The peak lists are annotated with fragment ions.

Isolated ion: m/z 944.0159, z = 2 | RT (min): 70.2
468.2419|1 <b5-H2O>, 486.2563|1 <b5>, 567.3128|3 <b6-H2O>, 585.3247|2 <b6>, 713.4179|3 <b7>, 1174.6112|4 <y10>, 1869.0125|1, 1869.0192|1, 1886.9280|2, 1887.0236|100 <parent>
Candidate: PTISSVKPYTPLELEGR
Reliability: weak
Lower-ranked matches: none in contention
Neutral mass: 1886.017 Da

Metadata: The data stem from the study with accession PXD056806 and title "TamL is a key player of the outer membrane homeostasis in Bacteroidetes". Sample: Flavobacterium johnsoniae. Conditions of this sample: medium: CYE medium. The peptides result from digestion with trypsin. The experiment used timsTOF Pro as its mass spectrometer.